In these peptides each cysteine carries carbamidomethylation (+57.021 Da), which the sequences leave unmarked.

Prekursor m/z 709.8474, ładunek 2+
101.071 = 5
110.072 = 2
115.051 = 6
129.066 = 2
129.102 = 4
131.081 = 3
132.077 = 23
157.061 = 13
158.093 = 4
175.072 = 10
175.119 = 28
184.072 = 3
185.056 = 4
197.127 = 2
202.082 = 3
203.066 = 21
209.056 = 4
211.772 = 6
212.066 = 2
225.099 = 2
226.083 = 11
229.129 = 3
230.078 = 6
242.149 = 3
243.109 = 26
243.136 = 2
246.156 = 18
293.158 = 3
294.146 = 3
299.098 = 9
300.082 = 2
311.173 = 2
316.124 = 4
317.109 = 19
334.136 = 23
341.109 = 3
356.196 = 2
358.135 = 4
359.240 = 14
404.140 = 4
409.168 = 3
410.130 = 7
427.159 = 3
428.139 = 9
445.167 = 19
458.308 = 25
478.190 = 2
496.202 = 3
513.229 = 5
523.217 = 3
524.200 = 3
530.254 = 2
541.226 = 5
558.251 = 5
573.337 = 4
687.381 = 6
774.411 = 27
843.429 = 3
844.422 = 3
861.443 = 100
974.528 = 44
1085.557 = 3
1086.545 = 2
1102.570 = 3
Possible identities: {"SDNQLSSNDVLAR": 0.99}
Mods: none
Monoisotopic mass: 1417.6797 Da
Matched intensity: 74%
Bond coverage: 11 of 12
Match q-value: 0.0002
Protein's organism: Cupriavidus necator
Measured neutral mass: 1417.680 Da
Stretches of unproven order: S1-D2
Peak assignments: 175.119 -> y1; 246.156 -> y2; 359.240 -> y3; 458.308 -> y4; 573.337 -> y5; 687.381 -> y6; 774.411 -> y7; 861.443 -> y8; 974.528 -> y9; 203.066 -> b2; 317.109 -> b3; 445.167 -> b4; 558.251 -> b5; 158.093 -> y1-NH3; 229.129 -> y2-NH3; 843.429 -> y8-H2O; 844.422 -> y8-NH3; 1085.557 -> y10-NH3; 185.056 -> b2-H2O; 299.098 -> b3-H2O; 300.082 -> b3-NH3; 427.159 -> b4-H2O; 428.139 -> b4-NH3; 541.226 -> b5-NH3; 175.072 -> a2; 530.254 -> a5; 184.072 -> SN-H2O internal; 202.082 -> SN internal; 230.078 -> DN internal; 242.149 -> QL internal; 243.109 -> NQ internal; 358.135 -> DNQ internal; 404.140 -> SSND internal; 101.071 -> immonium Q

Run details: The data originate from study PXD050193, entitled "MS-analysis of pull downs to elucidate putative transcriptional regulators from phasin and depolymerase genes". Derived from Cupriavidus necator H16. The sample: strain: Re2058/pCB113 (derived from H16); material: promoter pull-down eluate from crude protein extract; medium: mineral salts medium with canola oil and urea; treatment: promoter DNA pull-down. Proteins were proteolysed with trypsin. The spectra were recorded on Q Exactive HF. Processing: isotope clusters collapsed and converted to charge 1; other peaks left as measured.